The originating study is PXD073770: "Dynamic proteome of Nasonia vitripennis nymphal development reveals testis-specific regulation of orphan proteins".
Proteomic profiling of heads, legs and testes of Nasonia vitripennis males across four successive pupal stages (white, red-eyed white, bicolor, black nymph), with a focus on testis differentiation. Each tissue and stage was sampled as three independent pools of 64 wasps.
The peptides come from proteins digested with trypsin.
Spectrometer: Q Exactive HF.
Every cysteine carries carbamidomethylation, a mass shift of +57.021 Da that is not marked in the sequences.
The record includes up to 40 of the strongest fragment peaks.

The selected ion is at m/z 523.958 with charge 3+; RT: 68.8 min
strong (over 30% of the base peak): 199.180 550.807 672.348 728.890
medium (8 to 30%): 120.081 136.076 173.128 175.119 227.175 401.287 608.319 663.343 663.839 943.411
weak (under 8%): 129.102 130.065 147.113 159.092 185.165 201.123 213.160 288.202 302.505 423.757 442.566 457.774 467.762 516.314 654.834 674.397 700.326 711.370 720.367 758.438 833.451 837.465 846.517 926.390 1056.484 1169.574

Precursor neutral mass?
Subtract 1.00728 from the m/z and multiply the result by 3: 1568.852 Da.

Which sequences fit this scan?
  LLQDGERIEDLLR [very high, 99%]

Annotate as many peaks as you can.
175.119 -> y1 | 199.180 -> a2 | 227.175 -> b2 | 288.202 -> y2 | 401.287 -> y3 | 457.774 -> y7^2+ | 516.314 -> y4 | 550.807 -> y9^2+ | 608.319 -> y10^2+ | 663.343 -> y11-18^2+ | 663.839 -> y11-17^2+ | 672.348 -> y11^2+ | 728.890 -> y12^2+ | 758.438 -> y6 | 1169.574 -> b10